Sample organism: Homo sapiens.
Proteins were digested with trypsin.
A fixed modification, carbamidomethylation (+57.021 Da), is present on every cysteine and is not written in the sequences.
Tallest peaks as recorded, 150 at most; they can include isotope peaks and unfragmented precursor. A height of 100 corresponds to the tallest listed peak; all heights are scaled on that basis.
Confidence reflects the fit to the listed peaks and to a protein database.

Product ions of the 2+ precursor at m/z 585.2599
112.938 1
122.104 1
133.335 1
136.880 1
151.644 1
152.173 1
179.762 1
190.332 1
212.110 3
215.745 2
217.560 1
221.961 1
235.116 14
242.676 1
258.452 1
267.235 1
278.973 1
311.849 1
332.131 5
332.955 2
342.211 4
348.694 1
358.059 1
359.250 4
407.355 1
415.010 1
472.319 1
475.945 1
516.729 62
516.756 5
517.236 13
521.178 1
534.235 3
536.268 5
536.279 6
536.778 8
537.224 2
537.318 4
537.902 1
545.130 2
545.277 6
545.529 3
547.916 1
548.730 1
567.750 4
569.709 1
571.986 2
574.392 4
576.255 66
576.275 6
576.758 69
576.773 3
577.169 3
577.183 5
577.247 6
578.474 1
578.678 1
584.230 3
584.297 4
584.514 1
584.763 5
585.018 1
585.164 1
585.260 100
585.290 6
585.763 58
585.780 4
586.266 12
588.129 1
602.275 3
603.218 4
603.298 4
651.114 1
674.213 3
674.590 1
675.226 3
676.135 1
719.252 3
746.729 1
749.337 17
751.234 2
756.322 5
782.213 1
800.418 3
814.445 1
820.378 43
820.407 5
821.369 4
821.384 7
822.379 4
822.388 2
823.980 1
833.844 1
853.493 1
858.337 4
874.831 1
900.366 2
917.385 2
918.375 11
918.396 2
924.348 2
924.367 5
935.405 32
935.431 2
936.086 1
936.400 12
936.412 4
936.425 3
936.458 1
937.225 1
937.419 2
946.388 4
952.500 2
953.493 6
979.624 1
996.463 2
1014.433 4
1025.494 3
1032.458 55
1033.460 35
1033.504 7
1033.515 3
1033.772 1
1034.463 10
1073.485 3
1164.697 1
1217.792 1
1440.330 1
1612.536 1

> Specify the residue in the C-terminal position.
Arginine, symbol R.

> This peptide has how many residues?
Residues: 9.

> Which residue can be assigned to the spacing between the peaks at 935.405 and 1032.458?
Here the gap is 97.053, a match for proline (P) with its residue mass of 97.053.

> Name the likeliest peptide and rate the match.
#1 HPDAFY(+79.97)LAR [99%]

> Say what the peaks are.
235.116  b(2)
332.131  b(3)-H2O
342.211  y(3)-NH3
516.729  y(8)++
536.268  precursor-H3PO4++
576.255  precursor-H2O++
576.758  precursor-NH3++
577.169  internal-DAFY(+79.97)
585.260  precursor++
585.763  precursor++ isotope
586.266  precursor++ 2nd isotope
602.275  y(4)
749.337  y(5)
820.378  y(6)
821.384  y(6) isotope
822.388  y(6) 2nd isotope
917.385  y(7)-H2O
918.375  y(7)-NH3
918.396  y(7)-H2O isotope
924.367  b(7)
935.405  y(7)
936.400  y(7) isotope
1014.433  y(8)-H2O
1032.458  y(8)
1033.460  y(8) isotope